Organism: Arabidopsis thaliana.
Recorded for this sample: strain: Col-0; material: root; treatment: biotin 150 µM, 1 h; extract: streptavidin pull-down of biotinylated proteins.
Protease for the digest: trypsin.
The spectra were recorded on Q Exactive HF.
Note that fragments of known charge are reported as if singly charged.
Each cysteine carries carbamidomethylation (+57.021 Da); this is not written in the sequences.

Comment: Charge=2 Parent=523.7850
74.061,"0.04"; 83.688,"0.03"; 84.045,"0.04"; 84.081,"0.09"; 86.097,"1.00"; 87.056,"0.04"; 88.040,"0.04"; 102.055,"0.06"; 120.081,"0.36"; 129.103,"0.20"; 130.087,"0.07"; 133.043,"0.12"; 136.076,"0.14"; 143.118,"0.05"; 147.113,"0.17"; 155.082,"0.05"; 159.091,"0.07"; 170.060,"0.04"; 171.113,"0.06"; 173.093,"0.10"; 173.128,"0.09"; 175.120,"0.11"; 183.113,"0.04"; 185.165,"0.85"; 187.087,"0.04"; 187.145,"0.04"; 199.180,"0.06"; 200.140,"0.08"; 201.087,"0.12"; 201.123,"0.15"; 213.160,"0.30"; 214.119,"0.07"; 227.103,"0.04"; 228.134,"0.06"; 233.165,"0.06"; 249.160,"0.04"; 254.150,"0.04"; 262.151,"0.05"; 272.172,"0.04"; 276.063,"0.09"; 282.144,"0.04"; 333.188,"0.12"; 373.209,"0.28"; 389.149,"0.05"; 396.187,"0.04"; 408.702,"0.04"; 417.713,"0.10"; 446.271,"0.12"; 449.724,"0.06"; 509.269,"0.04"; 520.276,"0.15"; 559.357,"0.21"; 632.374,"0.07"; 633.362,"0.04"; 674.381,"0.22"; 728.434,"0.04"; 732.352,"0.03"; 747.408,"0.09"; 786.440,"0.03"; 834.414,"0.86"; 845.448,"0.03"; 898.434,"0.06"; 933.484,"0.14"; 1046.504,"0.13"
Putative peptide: IVCDLLASR
ID confidence: secure, 99%
Formula: C44H79N13O14S | Matched intensity: 54% | Bond coverage: 8 of 8 | Measured neutral mass: 1045.555 Da | Order taken from the database: none
Peak identities:
- imm L/I, 86.10
- imm D, 88.04
- imm C(cam), 133.04
- y1, 175.12
- a2, 185.17
- b2, 213.16
- y2, 262.15
- int. CD, 276.06
- y3, 333.19
- int. CDL, 389.15
- y7-18^2, 408.70
- y7^2, 417.71
- y4, 446.27
- y5, 559.36
- y6, 674.38
- y7, 834.41
- y8, 933.48